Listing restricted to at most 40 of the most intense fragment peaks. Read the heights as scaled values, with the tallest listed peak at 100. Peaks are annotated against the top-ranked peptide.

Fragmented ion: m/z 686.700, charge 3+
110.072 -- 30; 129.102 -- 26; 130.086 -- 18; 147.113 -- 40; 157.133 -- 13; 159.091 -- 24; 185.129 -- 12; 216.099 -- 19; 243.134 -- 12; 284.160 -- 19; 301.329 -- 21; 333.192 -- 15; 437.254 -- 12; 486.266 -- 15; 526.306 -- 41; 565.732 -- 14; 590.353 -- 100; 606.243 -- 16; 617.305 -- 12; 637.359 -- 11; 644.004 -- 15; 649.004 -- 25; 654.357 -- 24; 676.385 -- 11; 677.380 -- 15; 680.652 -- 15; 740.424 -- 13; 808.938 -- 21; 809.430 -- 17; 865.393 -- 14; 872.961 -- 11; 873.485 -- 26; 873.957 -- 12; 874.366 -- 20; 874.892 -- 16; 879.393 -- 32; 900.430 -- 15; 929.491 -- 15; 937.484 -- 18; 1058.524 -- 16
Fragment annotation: 147.113: y1 | 590.353: y9 2+ | 676.385: y11 2+ | 808.938: y13 2+ | 872.961: y15 2+ | 937.484: y16 2+ | 649.004: y17 3+ | 185.129: b2 | 879.393: b9 | 129.102: y1-H2O | 130.086: y1-NH3 | 157.133: a2 | 110.072: immonium H
Hits:
1) IAEGAHQGDPLSRYIFRK (0.90)
Elemental formula: C92H144N28O26 | Monoisotopic mass: 2057.0807 Da | Explained intensity: 43% | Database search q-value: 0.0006 | From protein: N-acetyl-D-glucosamine kinase (Nagk, Q9QZ08) | Residues: 220-237 | Organism: Mus musculus | Measured neutral mass: 2057.078 Da

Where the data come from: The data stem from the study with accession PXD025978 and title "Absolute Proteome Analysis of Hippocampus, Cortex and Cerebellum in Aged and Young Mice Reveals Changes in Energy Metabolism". The sample derives from Mus musculus. Sample conditions: strain: C57BL/10J; extract: SDS lysate, MED FASP LysC and trypsin digest. Enzyme: trypsin. The peptide ions were fragmented by HCD; the mass spectrometer was Q Exactive HF.